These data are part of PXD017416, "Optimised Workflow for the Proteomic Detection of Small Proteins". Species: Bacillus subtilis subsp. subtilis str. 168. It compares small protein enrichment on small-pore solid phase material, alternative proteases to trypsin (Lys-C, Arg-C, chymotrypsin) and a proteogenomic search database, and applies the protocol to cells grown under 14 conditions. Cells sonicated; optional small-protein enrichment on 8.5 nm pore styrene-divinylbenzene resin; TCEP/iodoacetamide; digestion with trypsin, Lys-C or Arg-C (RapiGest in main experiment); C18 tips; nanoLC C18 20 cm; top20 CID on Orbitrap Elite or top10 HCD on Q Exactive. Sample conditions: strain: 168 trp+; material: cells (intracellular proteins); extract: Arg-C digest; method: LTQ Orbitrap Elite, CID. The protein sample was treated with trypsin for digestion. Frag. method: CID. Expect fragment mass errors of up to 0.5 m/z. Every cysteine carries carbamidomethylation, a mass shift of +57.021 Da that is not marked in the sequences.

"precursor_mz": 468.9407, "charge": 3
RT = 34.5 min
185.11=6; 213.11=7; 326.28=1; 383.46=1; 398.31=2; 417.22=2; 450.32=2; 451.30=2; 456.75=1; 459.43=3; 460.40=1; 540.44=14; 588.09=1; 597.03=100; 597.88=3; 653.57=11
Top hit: VLLFVTDNEKVK, probability 0.90
Chemical formula: C65H109N15O19; Precursor mass error: -1.5 ppm; Matched intensity: 88%; Backbone bonds with an ion: 3 of 11; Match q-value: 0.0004; Protein match: General stress protein 17M (yflT, P80241); Position in protein: 101-112; Organism: Bacillus subtilis; Observed mass: 1403.800 Da; Stretches of unproven order: F4-K12
Interpreted peaks: 597.03 is y10++, 540.44 is y9++, 653.57 is y11++, 213.11 is b2, 185.11 is a2, 326.28 is b3